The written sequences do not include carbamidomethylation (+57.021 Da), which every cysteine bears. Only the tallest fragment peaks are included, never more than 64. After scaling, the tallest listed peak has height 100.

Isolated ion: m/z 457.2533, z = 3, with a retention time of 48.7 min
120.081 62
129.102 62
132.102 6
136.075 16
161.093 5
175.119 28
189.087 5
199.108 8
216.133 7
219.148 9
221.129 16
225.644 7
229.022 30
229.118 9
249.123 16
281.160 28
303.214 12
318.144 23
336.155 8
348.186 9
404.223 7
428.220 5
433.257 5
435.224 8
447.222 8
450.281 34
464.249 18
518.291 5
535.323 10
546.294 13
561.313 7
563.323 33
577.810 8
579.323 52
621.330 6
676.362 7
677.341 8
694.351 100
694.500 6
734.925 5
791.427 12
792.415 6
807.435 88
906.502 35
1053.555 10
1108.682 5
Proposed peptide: KSTFVLDEFKR - 0.99
PTMs: none
Chemical formula: C63H100N16O18
Calculated mass: 1368.7402 Da
Mass error: -1.5 ppm
Share of listed intensity explained: 78%
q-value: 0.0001
Protein: Elongation factor 1-gamma (EEF1G, P26641)
Position in protein: 285-295
Species: Homo sapiens
Neutral mass: 1368.738 Da
Residues the ladder does not order: T3-F4
Labelled peaks:
ion	m/z
immonium F	120.081
ST-CO internal	161.093
y1	175.119
ST internal	189.087
b2-NH3	199.108
b2	216.133
TF-CO internal	221.129
y3++	225.644
LD internal	229.118
TF internal	249.123
y4-H2O++	281.160
y2	303.214
STF-H2O internal	318.144
STF internal	336.155
y6++	404.223
y3-NH3	433.257
STFV internal	435.224
b4-NH3	447.222
y3	450.281
b4	464.249
a5	535.323
b5-NH3	546.294
y4-H2O	561.313
b5	563.323
y9++	577.810
y4	579.323
y10++	621.330
y5	694.351
b7	791.427
y6	807.435
y7	906.502

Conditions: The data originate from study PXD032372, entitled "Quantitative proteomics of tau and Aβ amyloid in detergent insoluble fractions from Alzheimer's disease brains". Taxon: Homo sapiens. Sample conditions: material: frontal cortex; clinical group: Alzheimer's disease. Enzymatic digestion was performed using Lys-N. MS instrument: Orbitrap Eclipse | fragmentation: HCD.